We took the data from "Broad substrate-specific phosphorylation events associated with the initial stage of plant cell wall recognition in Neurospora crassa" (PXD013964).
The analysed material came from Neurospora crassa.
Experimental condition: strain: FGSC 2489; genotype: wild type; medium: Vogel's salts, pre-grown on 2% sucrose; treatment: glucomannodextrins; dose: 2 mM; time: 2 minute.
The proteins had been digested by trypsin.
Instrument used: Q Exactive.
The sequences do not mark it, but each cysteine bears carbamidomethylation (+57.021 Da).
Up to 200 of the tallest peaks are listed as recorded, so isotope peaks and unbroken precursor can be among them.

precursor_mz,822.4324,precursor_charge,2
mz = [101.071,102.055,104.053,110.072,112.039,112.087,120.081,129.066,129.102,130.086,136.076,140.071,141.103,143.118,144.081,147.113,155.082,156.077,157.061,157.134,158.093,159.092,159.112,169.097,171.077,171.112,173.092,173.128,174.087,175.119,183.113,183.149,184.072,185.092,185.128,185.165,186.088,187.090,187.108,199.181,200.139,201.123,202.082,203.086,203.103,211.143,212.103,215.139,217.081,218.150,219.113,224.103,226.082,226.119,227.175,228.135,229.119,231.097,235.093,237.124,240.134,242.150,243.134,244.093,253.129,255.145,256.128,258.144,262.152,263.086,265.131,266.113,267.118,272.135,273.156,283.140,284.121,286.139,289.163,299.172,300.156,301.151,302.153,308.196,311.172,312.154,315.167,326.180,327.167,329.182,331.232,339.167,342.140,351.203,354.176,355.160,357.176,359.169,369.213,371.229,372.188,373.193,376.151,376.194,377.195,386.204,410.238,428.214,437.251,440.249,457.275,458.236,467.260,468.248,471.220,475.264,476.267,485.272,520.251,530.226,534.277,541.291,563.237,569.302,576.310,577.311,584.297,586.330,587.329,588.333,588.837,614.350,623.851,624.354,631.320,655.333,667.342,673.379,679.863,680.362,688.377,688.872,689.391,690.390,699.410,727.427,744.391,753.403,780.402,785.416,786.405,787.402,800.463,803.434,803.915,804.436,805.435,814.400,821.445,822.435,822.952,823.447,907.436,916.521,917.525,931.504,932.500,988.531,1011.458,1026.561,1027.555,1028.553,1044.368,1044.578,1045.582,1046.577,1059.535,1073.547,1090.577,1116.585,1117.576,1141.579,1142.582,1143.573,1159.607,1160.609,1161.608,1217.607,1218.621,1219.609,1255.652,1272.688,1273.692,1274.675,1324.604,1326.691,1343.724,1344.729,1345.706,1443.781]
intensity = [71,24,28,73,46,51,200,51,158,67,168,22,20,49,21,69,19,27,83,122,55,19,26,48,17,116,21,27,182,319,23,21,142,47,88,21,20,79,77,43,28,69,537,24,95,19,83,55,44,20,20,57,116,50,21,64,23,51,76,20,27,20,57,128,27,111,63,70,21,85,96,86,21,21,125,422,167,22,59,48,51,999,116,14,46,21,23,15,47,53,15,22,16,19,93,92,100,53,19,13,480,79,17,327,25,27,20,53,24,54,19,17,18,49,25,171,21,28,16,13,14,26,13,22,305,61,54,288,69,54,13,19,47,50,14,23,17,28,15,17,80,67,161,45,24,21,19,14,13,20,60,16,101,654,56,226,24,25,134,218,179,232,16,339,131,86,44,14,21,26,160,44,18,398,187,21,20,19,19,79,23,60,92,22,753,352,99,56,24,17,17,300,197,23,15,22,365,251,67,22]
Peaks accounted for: 175.119 (y1 +R), 289.163 (y2 +N), 376.194 (y3 +S), 475.264 (y4 +V), 576.310 (y5 +T), 689.391 (y6 +L), 803.434 (y7 +N), 916.521 (y8 +I), 1044.578 (y9 +Q), 1159.607 (y10 +D), 1272.688 (y11 +I), 1343.724 (y12 +A), 202.082 (b2 +NS), 301.151 (b3 +V), 372.188 (b4 +A), 485.272 (b5 +I), 158.093 (y1-NH3), 272.135 (y2-NH3), 359.169 (y3-NH3), 458.236 (y4-NH3), 786.405 (y7-NH3), 1026.561 (y9-H2O), 1027.555 (y9-NH3), 1142.582 (y10-NH3), 1326.691 (y12-NH3), 184.072 (b2-H2O), 283.140 (b3-H2O), 284.121 (b3-NH3), 354.176 (b4-H2O), 355.160 (b4-NH3), 467.260 (b5-H2O), 468.248 (b5-NH3), 174.087 (a2), 273.156 (a3), 457.275 (a5), 822.435 (precursor++), 143.118 (internal-VA-CO), 157.134 (internal-AI-CO), 159.112 (internal-SV-CO), 169.097 (internal-SV-H2O), 171.112 (internal-VA), 173.128 (internal-TV-CO), 183.113 (internal-TV-H2O), 185.128 (internal-AI), 187.108 (internal-SV), 200.139 (internal-IN-CO), 201.123 (internal-TV), 215.139 (internal-LT), 228.135 (internal-IN), 229.119 (internal-ID), 240.134 (internal-SVA-H2O), 242.150 (internal-QI), 244.093 (internal-DQ), 258.144 (internal-SVA), 300.156 (internal-AID), 311.172 (internal-NLT-H2O), 329.182 (internal-NLT), 357.176 (internal-IDQ), 371.229 (internal-SVAI), 428.214 (internal-AIDQ), 471.220 (internal-DQIN), 101.071 (imm Q), 112.087 (imm R-NH3), 203.086 (b2 13C), 302.153 (b3 13C), 373.193 (b4 13C), 377.195 (y3 13C), 476.267 (y4 13C), 577.311 (y5 13C), 690.390 (y6 13C), 787.402 (y7-NH3 13C), 804.436 (y7 13C), 805.435 (y7 13C2), 917.525 (y8 13C), 1028.553 (y9-NH3 13C), 1045.582 (y9 13C), 1046.577 (y9 13C2), 1160.609 (y10 13C), 1161.608 (y10 13C2), 1273.692 (y11 13C), 1344.729 (y12 13C)
Candidate: NSVAIDQINLTVSNR [90%]
Chemical formula: C68H118N22O25 | Precursor error: -8.3 ppm | Share of listed intensity explained: 68% | Cleavages seen: 13 of 14 | From protein: Serine/threonine-protein kinase cot-1 (cot-1, P38679) | Location: 387-401 | Precursor neutral mass: 1642.850 Da